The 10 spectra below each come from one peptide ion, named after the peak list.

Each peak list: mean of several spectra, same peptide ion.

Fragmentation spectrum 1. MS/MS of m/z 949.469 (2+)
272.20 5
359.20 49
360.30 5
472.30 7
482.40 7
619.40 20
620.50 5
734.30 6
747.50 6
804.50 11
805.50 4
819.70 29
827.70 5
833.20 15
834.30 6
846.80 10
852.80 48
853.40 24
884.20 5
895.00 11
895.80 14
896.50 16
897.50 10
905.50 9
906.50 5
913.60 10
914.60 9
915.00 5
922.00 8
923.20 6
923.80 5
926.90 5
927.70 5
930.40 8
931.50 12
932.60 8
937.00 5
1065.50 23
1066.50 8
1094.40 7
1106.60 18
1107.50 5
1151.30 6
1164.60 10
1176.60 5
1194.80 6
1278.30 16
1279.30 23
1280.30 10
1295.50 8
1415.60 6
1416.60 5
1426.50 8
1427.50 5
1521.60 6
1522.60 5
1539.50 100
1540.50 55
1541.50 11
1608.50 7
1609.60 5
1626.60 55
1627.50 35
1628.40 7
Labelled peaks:
272.20 y2 +PR
359.20 y3 +S
472.30 y4 +L
619.40 y5 +F
747.50 y6 +Q
804.50 y7 +G
905.50 y8 +T
1065.50 y9 +C[+57.0215]
1164.60 y10 +V
1295.50 y11 +M
734.30 b7
833.20 b8 +V
1094.40 b10 +C[+57.0215]T
1426.50 b13 +GQF
1539.50 b14 +L
1626.60 b15 +S
1521.60 b14-H2O
360.30 y3 isotope
620.50 y5 isotope
834.30 b8 isotope
906.50 y8 isotope
1427.50 b13 isotope
1540.50 b14 isotope
1627.50 b15 isotope
Peptide: AVFDAVMVC[+57.0215]TGQFLSPR 99%
Monoisotopic mass: 1896.9226 Da; Protein match: Dimethylaniline monooxygenase [N-oxide-forming] 4 (Fmo4, Q8K4B7); Taxon: Rattus norvegicus

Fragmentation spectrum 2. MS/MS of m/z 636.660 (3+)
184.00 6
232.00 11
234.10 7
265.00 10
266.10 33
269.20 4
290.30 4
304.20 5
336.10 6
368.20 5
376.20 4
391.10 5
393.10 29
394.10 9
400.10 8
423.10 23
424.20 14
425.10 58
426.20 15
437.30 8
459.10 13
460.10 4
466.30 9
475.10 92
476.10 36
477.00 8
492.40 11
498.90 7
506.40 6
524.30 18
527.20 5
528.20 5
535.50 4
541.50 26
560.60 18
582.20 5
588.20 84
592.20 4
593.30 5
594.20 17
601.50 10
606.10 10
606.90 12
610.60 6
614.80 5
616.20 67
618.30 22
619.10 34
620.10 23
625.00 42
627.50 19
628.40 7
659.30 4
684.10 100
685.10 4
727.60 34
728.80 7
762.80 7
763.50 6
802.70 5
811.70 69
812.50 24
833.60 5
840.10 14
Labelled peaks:
466.30 y4
684.10 y13²⁺
727.60 y14²⁺ +S
762.80 y15²⁺ +A
811.70 y16²⁺ +P
541.50 y16³⁺
840.10 y17²⁺ +G
560.60 y17³⁺
492.40 b12²⁺
269.20 b4-H2O
437.30 b6-H2O
524.30 b7-H2O
594.20 y5 or y18³⁺
Peptide: AGTGPASPSADAMTVKPPPR 90%
Monoisotopic mass: 1906.9571 Da; Protein match: Contactin-2 (Cntn2, P22063); Taxon: Rattus norvegicus

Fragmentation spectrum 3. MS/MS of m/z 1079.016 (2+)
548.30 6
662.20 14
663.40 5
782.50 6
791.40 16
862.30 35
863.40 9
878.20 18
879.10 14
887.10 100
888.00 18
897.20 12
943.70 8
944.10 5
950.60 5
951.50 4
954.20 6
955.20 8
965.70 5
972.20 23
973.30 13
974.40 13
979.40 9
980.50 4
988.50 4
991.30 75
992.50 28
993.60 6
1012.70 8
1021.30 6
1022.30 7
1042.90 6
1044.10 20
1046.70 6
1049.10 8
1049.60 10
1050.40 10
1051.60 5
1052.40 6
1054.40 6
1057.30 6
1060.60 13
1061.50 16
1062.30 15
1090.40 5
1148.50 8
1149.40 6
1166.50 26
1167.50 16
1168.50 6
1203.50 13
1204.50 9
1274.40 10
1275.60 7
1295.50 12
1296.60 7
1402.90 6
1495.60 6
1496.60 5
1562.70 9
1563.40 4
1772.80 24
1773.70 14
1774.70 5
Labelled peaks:
548.30 y5
662.20 y6 +N
791.40 y7 +E
862.30 y8 +A
991.30 y9 +E
1090.40 y10 +V
1203.50 y11 +L
1274.40 y12 +A
1562.70 y14 +C[+57.0215]Q
1772.80 y16 +PL
887.10 y16²⁺
943.70 y17²⁺ +L
972.20 y18²⁺ +G
1166.50 b11
1295.50 b12 +E
1495.60 b14 +AE
974.40 y9-NH3
1050.40 b10-NH3
1148.50 b11-H2O
863.40 y8 isotope
1051.60 b10-NH3 isotope
1149.40 b11-H2O isotope
1167.50 b11 isotope
1204.50 y11 isotope
1275.60 y12 isotope
1296.60 b12 isotope
1496.60 b14 isotope
1773.70 y16 isotope
Peptide: DVGLPLC[+57.0215]QALVEAENGNSDR 99%
Monoisotopic mass: 2156.0168 Da

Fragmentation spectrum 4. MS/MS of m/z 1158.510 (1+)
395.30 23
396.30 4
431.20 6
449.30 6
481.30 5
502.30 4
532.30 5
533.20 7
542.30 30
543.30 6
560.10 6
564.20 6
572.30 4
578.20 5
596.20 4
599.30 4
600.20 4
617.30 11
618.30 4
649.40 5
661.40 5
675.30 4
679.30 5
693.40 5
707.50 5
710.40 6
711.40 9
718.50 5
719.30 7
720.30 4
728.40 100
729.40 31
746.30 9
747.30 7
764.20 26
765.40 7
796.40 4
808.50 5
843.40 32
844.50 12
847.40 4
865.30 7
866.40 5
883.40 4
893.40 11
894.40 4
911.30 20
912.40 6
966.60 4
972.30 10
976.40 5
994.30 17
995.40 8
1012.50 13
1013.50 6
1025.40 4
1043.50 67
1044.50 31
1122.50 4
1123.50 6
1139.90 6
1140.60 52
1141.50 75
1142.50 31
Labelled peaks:
395.30 y3 +FTK
542.30 y4 +F
728.40 y5 +W
843.40 y6 +D
972.30 y7 +E
1043.50 y8 +A
617.30 b5
764.20 b6 +F
911.30 b7 +F
1012.50 b8 +T
711.40 y5-NH3
746.30 b6-H2O
893.40 b7-H2O
994.30 b8-H2O
1140.60 prec-H2O
1141.50 prec-NH3
396.30 y3 isotope
543.30 y4 isotope
618.30 b5 isotope
729.40 y5 isotope
844.50 y6 isotope
894.40 b7-H2O isotope
912.40 b7 isotope
995.40 b8-H2O isotope
1013.50 b8 isotope
1044.50 y8 isotope
Peptide: DAEDWFFTK 99%
Monoisotopic mass: 1157.5029 Da; Protein match: Keratin, type I cytoskeletal 14 (Krt14, Q6IFV1); Taxon: Rattus norvegicus

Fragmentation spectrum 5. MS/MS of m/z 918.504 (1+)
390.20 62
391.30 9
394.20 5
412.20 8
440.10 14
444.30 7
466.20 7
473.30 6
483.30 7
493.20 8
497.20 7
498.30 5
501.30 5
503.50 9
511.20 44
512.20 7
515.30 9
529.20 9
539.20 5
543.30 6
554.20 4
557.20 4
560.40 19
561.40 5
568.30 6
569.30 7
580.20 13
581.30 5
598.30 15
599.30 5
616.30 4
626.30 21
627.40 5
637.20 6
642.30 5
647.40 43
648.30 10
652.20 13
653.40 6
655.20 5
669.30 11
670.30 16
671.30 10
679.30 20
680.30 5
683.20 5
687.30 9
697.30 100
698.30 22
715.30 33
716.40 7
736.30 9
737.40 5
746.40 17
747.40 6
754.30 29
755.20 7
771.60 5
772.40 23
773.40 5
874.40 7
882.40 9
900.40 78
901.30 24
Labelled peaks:
390.20 y3 +WGK
560.40 y5 +GL
647.40 y6 +S
746.40 y7 +V
529.20 b6
715.30 b7 +W
772.40 b8 +G
511.20 b6-H2O
697.30 b7-H2O
754.30 b8-H2O
687.30 a7
900.40 prec-H2O
391.30 y3 isotope
512.20 b6-H2O isotope
561.40 y5 isotope
648.30 y6 isotope
698.30 b7-H2O isotope
716.40 b7 isotope
747.40 y7 isotope
755.20 b8-H2O isotope
773.40 b8 isotope
Peptide: ATVSGLWGK 99%
Monoisotopic mass: 917.4971 Da; Protein match: Hemoglobin subunit beta-2 (P11517); Taxon: Rattus norvegicus

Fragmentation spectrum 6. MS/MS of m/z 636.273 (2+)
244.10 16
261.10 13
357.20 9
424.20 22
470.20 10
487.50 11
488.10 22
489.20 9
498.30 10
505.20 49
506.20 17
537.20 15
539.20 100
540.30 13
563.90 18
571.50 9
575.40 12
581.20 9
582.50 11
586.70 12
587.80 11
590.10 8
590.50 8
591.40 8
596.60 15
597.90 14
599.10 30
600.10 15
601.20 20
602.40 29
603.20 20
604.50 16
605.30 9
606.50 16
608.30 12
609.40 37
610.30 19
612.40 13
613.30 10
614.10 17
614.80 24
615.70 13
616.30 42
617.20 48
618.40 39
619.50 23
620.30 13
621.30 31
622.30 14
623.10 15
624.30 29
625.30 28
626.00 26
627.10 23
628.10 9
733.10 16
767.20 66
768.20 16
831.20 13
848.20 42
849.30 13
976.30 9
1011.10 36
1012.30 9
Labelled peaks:
261.10 y2 +NQ
505.20 y4 +DE
733.10 y6 +VE
848.20 y7 +D
976.30 y8 +Q
424.20 b4
539.20 b5 +D
767.20 b7 +VE
488.10 y4-NH3
489.20 y4-NH3 isotope
506.20 y4 isotope
540.30 b5 isotope
768.20 b7 isotope
849.30 y7 isotope
Peptide: E[-18.0106]ALQDVEDENQ 99%
Monoisotopic mass: 1270.5313 Da; Protein match: 14-3-3 protein epsilon (Ywhae, P62260); Taxon: Rattus norvegicus

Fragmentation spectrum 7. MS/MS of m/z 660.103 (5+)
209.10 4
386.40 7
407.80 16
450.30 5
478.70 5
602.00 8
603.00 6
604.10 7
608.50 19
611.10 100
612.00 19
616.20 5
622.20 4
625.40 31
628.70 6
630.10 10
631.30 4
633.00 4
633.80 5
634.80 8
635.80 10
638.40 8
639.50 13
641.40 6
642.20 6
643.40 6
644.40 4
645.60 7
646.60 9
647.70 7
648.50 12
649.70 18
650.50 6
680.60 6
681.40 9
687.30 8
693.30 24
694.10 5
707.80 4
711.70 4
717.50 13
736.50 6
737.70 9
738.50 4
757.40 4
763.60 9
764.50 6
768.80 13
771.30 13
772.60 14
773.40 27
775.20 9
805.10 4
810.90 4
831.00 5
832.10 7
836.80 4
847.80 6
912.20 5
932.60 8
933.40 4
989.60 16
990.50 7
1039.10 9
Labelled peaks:
771.30 y8
611.10 y12²⁺
775.20 y15²⁺ +DNV
832.10 y16²⁺ +N
912.20 y17²⁺ +C[+57.0215]
608.50 y17³⁺
209.10 b2 +AH
757.40 b7
630.10 b12²⁺
737.70 b14²⁺ +TD
932.60 b17²⁺ +C[+57.0215]ND
989.60 b18²⁺ +N
1039.10 b19²⁺ +V
693.30 b19³⁺
717.50 y14²⁺ or y20-H2O³⁺
Peptide: AHFDSAKPTSSETDC[+57.0215]NDNVPSHKPPASSQGK 90%
Monoisotopic mass: 3295.4800 Da

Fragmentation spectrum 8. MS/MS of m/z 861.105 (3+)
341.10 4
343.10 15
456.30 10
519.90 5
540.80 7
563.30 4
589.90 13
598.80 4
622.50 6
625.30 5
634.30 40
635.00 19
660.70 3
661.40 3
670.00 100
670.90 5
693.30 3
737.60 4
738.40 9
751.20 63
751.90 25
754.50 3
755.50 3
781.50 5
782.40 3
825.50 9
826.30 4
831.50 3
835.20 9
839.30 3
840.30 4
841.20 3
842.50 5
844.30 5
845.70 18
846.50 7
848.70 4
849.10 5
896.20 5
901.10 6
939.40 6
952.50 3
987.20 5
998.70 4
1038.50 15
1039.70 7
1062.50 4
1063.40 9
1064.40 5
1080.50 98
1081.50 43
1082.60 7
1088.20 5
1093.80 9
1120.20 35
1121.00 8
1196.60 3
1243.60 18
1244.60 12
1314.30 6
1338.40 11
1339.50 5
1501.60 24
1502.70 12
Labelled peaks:
343.10 y3 +PAR
456.30 y4 +L
781.50 y7 +PVE
1080.50 y10 +PDS
540.80 y10²⁺
1243.60 y11 +Y
693.30 y13²⁺ +AA
341.10 b3 +[+42.0106]-AAR
939.40 b10
1038.50 b11 +V
519.90 b11²⁺
563.30 b12²⁺ +S
1196.60 b13 +A
598.80 b13²⁺
634.30 b14²⁺ +A
670.00 b15²⁺ +A
1501.60 b16 +Y
751.20 b16²⁺
901.10 b19²⁺ +PDS
1120.20 b23²⁺
1062.50 y10-H2O
589.90 b13-H2O²⁺
1039.70 b11 isotope
1081.50 y10 isotope
1244.60 y11 isotope
1502.70 b16 isotope
Peptide: [+42.0106]-AARPQSSGAAVSAAAYPDSPVELPAR 90%
Monoisotopic mass: 2580.2932 Da

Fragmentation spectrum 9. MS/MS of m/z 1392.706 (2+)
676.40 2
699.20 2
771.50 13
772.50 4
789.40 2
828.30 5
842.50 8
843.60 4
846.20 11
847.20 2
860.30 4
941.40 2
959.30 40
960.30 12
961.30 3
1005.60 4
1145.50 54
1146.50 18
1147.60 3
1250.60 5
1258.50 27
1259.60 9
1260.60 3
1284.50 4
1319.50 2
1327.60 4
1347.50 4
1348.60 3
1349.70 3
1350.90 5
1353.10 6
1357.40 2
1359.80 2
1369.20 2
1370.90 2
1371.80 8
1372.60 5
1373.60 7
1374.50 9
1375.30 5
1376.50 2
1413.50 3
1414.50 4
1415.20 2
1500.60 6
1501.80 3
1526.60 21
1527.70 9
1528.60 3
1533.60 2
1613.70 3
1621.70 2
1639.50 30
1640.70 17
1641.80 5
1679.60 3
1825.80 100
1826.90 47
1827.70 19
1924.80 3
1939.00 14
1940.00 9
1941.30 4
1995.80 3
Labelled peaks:
789.40 y7
961.30 y9 +GD
1145.50 y11 +PS
1258.50 y12 +L
1500.60 y14 +EI
1613.70 y15 +L
1825.80 y17 +PD
1939.00 y18 +L
846.20 b8
959.30 b9 +L
1284.50 b12 +PDL
1413.50 b13 +E
1526.60 b14 +I
1995.80 b19
828.30 b8-H2O
941.40 b9-H2O
1621.70 b15-H2O
847.20 b8 isotope
960.30 b9 isotope
1146.50 y11 isotope
1259.60 y12 isotope
1414.50 b13 isotope
1527.70 b14 isotope
1826.90 y17 isotope
1940.00 y18 isotope
Peptide: AVMEAC[+57.0215]ALLPDLEILPSGDLTEIGEK 90%
Monoisotopic mass: 2783.3973 Da; Protein match: Multidrug resistance-associated protein 1 (Abcc1, Q8CG09); Taxon: Rattus norvegicus

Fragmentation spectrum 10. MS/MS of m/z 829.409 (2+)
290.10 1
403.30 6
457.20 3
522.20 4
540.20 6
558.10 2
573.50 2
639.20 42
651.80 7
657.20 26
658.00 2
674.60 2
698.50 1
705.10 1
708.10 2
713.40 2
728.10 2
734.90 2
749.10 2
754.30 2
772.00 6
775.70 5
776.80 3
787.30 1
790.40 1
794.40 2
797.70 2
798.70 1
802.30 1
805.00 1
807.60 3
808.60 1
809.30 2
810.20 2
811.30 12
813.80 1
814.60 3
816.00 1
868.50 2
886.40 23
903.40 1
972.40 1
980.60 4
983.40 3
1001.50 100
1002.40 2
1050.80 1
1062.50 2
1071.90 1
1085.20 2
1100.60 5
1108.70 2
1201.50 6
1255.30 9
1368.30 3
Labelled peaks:
403.30 y3 +IDR
573.50 y5 +GI
886.40 y8 +PDT
1001.50 y9 +D
1100.60 y10 +V
1201.50 y11 +T
651.80 y12²⁺ +T
457.20 b4
558.10 b5 +T
657.20 b6 +V
1255.30 b12
983.40 y9-H2O
540.20 b5-H2O
639.20 b6-H2O
1002.40 y9 isotope
Peptide: C[+39.9949]VLTTVDPDTGIIDR 99%
Monoisotopic mass: 1656.8029 Da; Protein match: Mitochondrial amidoxime reducing component 2 (Mtarc2, O88994); Taxon: Rattus norvegicus

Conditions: The analysed material came from Rattus norvegicus. Fragmented by CID. Fragment m/z values are accurate only to about 0.5.